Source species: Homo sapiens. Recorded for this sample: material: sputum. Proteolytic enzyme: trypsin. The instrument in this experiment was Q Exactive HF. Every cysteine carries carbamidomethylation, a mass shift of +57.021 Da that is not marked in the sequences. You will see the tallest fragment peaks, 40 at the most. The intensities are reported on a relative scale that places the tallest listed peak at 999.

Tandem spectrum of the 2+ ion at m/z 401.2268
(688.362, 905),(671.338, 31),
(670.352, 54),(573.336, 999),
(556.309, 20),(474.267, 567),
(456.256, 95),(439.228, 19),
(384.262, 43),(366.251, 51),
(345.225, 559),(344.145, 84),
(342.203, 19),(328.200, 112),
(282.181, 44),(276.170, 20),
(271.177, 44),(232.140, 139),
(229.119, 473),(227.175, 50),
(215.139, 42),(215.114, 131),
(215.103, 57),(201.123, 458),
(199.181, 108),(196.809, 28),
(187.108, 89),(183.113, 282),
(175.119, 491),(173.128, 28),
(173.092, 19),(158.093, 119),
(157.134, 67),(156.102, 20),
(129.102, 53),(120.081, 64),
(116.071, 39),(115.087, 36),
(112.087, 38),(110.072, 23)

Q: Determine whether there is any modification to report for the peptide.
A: Negative.

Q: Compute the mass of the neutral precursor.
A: Evaluating 2 × (m/z − 1.00728) gives 800.439 Da.

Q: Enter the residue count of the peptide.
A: 7 amino acid residues.

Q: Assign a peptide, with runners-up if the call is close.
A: LDVELGR, firm, 99%

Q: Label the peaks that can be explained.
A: 112.09 is imm. R-NH3; 158.09 is y1-NH3; 175.12 is y1; 187.11 is int. DV-CO; 201.12 is a2; 215.10 is int. DV; 215.11 is y2-NH3; 229.12 is b2; 232.14 is y2; 328.20 is y3-NH3; 342.20 is int. VEL; 344.15 is int. DVE; 345.23 is y3; 456.26 is y4-H2O; 474.27 is y4; 556.31 is y5-NH3; 573.34 is y5; 670.35 is y6-H2O; 671.34 is y6-NH3; 688.36 is y6

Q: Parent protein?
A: Cystatin-C (CST3, P01034), residues 90 to 96.